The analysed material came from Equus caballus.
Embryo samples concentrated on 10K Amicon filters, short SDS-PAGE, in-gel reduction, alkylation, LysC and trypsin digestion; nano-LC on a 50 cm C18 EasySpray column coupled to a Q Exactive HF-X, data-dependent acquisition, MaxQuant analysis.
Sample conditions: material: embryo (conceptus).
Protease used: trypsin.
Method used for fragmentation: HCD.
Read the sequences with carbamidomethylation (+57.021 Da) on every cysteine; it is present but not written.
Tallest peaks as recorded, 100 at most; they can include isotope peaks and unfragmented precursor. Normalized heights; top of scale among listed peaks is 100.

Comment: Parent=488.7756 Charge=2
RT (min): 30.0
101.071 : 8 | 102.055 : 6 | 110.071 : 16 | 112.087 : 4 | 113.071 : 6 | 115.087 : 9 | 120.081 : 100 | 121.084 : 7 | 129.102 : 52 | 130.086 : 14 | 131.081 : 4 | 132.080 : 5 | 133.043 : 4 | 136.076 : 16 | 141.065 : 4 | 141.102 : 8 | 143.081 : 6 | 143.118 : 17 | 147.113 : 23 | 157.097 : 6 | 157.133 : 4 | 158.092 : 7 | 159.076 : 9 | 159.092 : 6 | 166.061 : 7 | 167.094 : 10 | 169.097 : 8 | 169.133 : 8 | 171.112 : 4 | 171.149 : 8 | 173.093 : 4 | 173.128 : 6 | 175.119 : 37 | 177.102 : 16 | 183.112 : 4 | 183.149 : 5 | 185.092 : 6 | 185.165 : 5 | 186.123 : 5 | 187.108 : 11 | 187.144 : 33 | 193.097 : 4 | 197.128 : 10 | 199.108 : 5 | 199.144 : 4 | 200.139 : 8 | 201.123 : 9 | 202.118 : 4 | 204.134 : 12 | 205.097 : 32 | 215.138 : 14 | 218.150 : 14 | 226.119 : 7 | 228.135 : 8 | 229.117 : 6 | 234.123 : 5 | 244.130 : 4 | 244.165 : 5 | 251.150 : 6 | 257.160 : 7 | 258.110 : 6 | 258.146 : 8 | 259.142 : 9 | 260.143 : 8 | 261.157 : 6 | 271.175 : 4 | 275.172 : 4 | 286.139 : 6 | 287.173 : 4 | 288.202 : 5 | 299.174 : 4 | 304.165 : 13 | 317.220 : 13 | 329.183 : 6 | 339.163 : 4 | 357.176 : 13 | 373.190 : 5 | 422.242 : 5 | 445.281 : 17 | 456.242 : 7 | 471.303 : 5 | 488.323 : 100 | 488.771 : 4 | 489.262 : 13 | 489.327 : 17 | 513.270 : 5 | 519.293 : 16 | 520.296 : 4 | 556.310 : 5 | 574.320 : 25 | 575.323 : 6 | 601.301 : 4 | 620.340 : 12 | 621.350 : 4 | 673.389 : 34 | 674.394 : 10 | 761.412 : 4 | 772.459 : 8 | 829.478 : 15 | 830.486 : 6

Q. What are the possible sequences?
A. FGVVEGAVAK (0.99)

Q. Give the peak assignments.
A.
102.055: imm E
120.081: imm F
121.084: imm F iso1
129.102: y1-H2O
130.086: y1-NH3
147.113: y1
177.102: a2
200.139: y2-H2O
201.123: y2-NH3
205.097: b2
218.150: y2
228.135: int(GAV)
258.110: int(EGA)
286.139: int(VEG)
299.174: int(GAVA)
304.165: b3
317.220: y3
357.176: int(VEGA)
445.281: y5
556.310: y6-H2O
574.320: y6
575.323: y6 iso1
673.389: y7
674.394: y7 iso1
772.459: y8
829.478: y9
830.486: y9 iso1